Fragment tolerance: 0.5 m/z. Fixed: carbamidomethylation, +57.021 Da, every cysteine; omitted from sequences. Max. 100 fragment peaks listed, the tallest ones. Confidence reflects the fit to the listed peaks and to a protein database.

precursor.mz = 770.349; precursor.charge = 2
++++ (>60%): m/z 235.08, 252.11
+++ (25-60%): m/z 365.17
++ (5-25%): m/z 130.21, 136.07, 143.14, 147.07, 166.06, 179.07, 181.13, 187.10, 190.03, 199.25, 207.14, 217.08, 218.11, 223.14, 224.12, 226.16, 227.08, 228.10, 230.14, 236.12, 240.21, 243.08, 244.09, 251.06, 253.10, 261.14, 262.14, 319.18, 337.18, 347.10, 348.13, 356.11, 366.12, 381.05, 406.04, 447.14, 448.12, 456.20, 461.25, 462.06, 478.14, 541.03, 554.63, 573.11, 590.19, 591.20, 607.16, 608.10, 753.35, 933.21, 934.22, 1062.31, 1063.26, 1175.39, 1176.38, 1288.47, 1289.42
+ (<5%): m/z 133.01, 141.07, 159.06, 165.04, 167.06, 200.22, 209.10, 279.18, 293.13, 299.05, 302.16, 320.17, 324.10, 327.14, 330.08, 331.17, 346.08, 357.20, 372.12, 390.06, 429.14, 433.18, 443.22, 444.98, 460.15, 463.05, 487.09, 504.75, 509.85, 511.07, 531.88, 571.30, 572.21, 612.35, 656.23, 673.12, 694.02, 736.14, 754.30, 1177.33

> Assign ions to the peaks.
136.07 is Imm-Y; 147.07 is y1; 224.12 is a2; 235.08 is b2-NH3; 243.08 is y2-H2O; 244.09 is y2-NH3; 252.11 is b2; 261.14 is y2; 337.18 is a3; 347.10 is b3-H2O; 348.13 is b3-NH3; 365.17 is b3; 372.12 is y3-H2O; 390.06 is y3; 429.14 is y4-H2O; 447.14 is y4; 448.12 is y4 isotope; 460.15 is b4-H2O; 461.25 is b4-NH3; 478.14 is b4; 590.19 is b5-NH3 or y5-NH3; 607.16 is y5 or b5; 933.21 is y7; 1062.31 is y8; 1175.39 is y9; 1176.38 is y9 isotope; 1288.47 is y10

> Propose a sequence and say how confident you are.
1) NHIIEYYCGENK (high)

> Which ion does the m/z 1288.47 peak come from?
At m/z 1288.47 the ion is y10, which denotes the last 10 residues (IIEYYCGENK), charge 1+.

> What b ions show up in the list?
b2, b3 and b4.

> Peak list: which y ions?
y1, y2, y3, y4, y7, y8, y9 and y10.